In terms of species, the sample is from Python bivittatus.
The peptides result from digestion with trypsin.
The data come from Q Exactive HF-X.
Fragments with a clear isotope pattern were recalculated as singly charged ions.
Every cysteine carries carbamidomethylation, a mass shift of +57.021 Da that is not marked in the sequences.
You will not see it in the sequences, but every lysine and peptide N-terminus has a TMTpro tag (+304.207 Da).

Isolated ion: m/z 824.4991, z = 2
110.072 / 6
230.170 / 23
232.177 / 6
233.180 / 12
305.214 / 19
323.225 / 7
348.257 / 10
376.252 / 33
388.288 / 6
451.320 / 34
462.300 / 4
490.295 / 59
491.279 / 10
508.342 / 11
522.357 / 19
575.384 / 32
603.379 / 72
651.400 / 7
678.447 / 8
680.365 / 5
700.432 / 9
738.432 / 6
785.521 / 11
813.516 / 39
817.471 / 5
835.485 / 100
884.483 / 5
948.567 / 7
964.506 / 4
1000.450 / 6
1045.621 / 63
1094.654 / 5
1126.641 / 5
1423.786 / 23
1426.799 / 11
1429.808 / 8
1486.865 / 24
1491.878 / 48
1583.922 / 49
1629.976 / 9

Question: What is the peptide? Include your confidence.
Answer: ANLPLPSEAK
P(correct): 99%

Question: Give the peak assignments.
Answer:
m/z 451.320: y1
m/z 522.357: y2
m/z 651.400: y3
m/z 738.432: y4
m/z 835.485: y5
m/z 948.567: y6
m/z 1045.621: y7
m/z 376.252: b1
m/z 490.295: b2
m/z 603.379: b3
m/z 700.432: b4
m/z 813.516: b5
m/z 1126.641: b8
m/z 817.471: y5-H2O
m/z 348.257: a1
m/z 462.300: a2
m/z 575.384: a3
m/z 785.521: a5
m/z 305.214: whole tag